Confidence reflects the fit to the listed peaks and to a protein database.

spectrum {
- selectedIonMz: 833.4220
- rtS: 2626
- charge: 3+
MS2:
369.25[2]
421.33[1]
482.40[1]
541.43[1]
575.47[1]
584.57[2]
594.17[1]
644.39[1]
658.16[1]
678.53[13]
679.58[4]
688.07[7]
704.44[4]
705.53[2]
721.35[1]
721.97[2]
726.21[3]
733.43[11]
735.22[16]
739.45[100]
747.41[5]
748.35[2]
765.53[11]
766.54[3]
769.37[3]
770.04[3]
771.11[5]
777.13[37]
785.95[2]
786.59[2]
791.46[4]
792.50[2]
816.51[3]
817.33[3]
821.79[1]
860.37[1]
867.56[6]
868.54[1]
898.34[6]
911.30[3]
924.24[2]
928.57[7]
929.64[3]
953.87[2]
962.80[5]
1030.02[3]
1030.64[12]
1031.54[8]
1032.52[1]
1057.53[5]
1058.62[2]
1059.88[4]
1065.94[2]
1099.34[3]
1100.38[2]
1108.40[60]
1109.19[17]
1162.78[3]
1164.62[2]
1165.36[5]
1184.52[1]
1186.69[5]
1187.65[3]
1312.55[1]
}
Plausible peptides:
  AVLPGHEYYPGKEEYSPVIGHR: 0.99
Formula: C115H168N30O33
Calculated mass: 2497.2390 Da
Precursor error: +2.1 ppm
Bonds covered: 12 of 21
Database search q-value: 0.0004
Neutral mass: 2497.244 Da
Fragment ions: {"y3": 369.25, "y6": 678.53, "y6+i": 679.58, "b7": 704.44, "b7+i": 705.53, "y19-H2O³⁺ or y19-NH3³⁺": 733.43, "y13²⁺": 735.22, "y19³⁺": 739.45, "y7": 765.53, "y7+i": 766.54, "y20³⁺ or b14-H2O²⁺": 777.13, "b14²⁺": 785.95, "y14²⁺": 816.51, "b8": 867.56, "b8+i": 868.54, "y8": 928.57, "y8+i": 929.64, "y16²⁺": 962.80, "b9": 1030.64, "b9+i": 1031.54, "y18²⁺": 1059.88, "y19²⁺": 1108.40, "b21²⁺": 1162.78, "y10": 1186.69, "y10+i": 1187.65}

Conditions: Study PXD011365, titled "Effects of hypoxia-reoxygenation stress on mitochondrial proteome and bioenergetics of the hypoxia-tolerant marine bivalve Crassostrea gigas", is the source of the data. The sample was obtained from Magallana gigas. Conditions of this sample: material: gill mitochondria. Digest: trypsin. The method of fragmentation was CID. Fragment tolerance: 0.5 m/z.